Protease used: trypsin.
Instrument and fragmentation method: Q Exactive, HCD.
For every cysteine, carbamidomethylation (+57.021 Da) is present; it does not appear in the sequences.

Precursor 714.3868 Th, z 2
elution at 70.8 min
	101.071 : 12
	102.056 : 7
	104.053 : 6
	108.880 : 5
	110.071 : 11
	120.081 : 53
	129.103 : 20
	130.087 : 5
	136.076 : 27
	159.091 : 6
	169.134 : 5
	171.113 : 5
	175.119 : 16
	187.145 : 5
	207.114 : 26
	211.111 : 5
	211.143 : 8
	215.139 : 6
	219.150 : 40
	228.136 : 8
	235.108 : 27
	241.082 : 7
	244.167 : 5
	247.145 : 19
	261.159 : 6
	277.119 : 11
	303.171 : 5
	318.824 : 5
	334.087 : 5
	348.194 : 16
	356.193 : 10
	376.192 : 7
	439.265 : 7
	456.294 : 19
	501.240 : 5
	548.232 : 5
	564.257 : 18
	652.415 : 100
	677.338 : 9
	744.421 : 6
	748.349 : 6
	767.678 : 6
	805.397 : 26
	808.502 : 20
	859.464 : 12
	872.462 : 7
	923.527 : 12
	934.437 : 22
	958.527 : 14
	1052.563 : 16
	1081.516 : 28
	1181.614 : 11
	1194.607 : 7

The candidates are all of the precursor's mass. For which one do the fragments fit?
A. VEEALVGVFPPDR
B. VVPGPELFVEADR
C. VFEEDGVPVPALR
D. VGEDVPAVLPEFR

C, that is, VFEEDGVPVPALR.

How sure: 99%
Peak identities:
m/z 102.056: imm(E)
m/z 120.081: imm(F)
m/z 175.119: y1
m/z 219.150: a2
m/z 247.145: b2
m/z 277.119: FE internal
m/z 348.194: a3
m/z 376.192: b3
m/z 439.265: y4-NH3
m/z 456.294: y4
m/z 652.415: y6
m/z 808.502: y8
m/z 923.527: y9
m/z 1052.563: y10
m/z 1181.614: y11